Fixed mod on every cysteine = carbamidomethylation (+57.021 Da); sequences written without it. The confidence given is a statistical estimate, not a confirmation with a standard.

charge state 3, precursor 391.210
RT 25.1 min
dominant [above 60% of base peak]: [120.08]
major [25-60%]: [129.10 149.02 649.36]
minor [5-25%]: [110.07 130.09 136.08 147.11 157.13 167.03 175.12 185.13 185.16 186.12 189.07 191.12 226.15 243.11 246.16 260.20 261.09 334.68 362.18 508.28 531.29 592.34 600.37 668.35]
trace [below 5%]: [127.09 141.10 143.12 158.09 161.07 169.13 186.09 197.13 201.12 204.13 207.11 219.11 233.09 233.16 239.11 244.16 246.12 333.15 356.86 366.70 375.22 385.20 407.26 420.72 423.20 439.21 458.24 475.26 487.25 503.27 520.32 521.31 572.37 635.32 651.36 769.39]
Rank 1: FALATHGIDAR
Estimated probability: 99%
Mods: none
Formula: C52H82N16O15
Theoretical neutral mass: 1170.6146 Da
Share of listed intensity explained: 34%
Backbone bonds with an ion: 7 of 10
Observed mass: 1170.608 Da
Stretches of unproven order: F1-A2, G7-D9
Ion assignments: immonium H 110.07; immonium F 120.08; y1-NH3 158.09; y1 175.12; a2 191.12; b2 219.11; y2 246.16; y6++ 334.68; y7++ 385.20; y8++ 420.72; int HGID 423.20; y5 531.29; y6 668.35; y7 769.39
Likely interfering peptide: MGANFLK, 2+, precursor 390.71. Ions: y1 147.11; b2 189.07; y2 260.20; y3 407.26; y4 521.31; y5 592.34; y6 649.36

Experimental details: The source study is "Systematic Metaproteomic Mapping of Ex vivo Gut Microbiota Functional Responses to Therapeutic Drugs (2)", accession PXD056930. Sample details: organism: human gut metagenome; material: feces (ex vivo cultured gut microbiota). The proteins underwent trypsin digestion. Precursors were fragmented using HCD; instrument: Orbitrap Exploris 480.